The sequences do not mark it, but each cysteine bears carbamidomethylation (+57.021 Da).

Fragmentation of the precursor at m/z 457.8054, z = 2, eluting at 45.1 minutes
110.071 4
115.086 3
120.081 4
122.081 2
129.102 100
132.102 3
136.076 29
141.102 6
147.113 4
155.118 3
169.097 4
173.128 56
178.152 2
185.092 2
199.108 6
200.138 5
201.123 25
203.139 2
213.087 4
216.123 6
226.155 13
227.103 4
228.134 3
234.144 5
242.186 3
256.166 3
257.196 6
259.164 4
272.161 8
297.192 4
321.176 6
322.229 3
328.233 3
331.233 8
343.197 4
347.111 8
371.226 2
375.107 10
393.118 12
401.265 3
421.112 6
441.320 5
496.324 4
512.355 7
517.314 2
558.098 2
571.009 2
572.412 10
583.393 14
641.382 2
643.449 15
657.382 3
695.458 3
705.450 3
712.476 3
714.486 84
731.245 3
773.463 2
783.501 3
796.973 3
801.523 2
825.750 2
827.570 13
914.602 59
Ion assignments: 714.486 = y(7), 914.602 = precursor, 173.128 = a(2), 201.123 = b(2), 643.449 = y(6), 827.570 = y(8), 572.412 = y(5), 331.233 = y(3), 272.161 = b(3), 441.320 = y(4)-H2O, 343.197 = b(4), 783.501 = b(8), 132.102 = y(1), 322.229 = y(6)^2, 712.476 = b(7), 328.233 = internal-KKA, 256.166 = internal-LAA, 203.139 = y(2)
Match: SLAALKKAL (prob. 99%)
Modified residues: none
Elemental formula: C42H79N11O11
Calculated monoisotopic mass: 913.5961 Da
Precursor mass error: +0.2 ppm
Explained intensity: 48%
Backbone bonds with an ion: 7 of 8
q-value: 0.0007
Order not shown by the fragments: L5-K6

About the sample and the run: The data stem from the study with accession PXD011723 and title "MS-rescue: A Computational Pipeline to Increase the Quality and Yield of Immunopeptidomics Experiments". The origin of the sample is Homo sapiens. Conditions of this sample: strain: Jurkat; material: cells; health: T-cell acute lymphoblastic leukemia; treatment: lysis with sodium deoxycholate; dose: 0.25% (w/v); extract: HLA class I immunoprecipitation (W6/32); fraction: pooled odd fractions. Proteolytic digestion was not part of the sample preparation. The measurements were made on Orbitrap Fusion Lumos.